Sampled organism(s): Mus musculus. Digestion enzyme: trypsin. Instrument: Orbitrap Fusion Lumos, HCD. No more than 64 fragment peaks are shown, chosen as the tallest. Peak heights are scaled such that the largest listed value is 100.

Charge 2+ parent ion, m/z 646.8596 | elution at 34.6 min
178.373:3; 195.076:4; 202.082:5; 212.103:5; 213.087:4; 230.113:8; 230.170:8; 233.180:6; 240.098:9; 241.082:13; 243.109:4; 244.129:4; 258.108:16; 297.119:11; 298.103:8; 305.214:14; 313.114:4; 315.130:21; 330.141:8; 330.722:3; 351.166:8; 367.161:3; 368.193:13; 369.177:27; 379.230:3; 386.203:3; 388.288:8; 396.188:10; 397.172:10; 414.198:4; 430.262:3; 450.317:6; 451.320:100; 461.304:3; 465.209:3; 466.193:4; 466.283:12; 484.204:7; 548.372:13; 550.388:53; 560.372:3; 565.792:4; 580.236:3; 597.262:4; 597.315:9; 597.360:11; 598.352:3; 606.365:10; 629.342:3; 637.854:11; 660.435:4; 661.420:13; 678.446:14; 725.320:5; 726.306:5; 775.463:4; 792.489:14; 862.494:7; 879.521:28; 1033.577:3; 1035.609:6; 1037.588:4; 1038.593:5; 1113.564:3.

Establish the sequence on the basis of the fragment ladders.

The precursor sits at m/z 646.8596 with charge 2+, so the neutral mass is 1291.705 Da.

Here is the y series, read from the C-terminus and starting from water plus a proton (19.018):
y1 451.320: +432.302 = K(+304.21)
y2 550.388: +99.068 = V
y3 678.446: +128.058 = Q
y4 792.489: +114.043 = N
y5 879.521: +87.032 = S
y 1035.609: +156.088 = tentatively R, or G + V, order unknown
Difference between MH+ and the last y ion: 257.10 = tentatively A + W, or C(+57.02) + P, or E + Q, order unknown

b-ion ladder, read starting at the N-terminus, from a single proton (1.007):
b2 258.108: +257.101 = tentatively A + W, or C(+57.02) + P, or E + Q, order unknown
b3 315.130: +57.022 = G
b4 414.198: +99.068 = V

Sequence with mass gaps: [gap 257.101]GVSNQVK[TMTpro].

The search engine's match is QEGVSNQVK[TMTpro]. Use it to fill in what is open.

QE weighs 257.101, for the gap of 257.101.
The whole peptide comes to 1291.706 Da, against 1291.705 measured.

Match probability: 0.99
What each peak is: y1 +K[TMTpro] = 451.320; y2 +V = 550.388; y3 +Q = 678.446; y4 +N = 792.489; y5 +S = 879.521; y7 +GV = 1035.609; b2 +QE = 258.108; b3 +G = 315.130; b4 +V = 414.198; y3-H2O = 660.435; y3-NH3 = 661.420; y4-NH3 = 775.463; y5-NH3 = 862.494; b2-H2O = 240.098; b2-NH3 = 241.082; b3-H2O = 297.119; b3-NH3 = 298.103; b4-H2O = 396.188; b4-NH3 = 397.172; b5-NH3 = 484.204; b6-H2O = 597.262; b7-H2O = 725.320; b7-NH3 = 726.306; a2 = 230.113; a4 = 386.203; p-H2O^2 = 637.854; internal-SN = 202.082; internal-NQ = 243.109; internal-GVS = 244.129; internal-SNQ = 330.141; intact tag = 305.214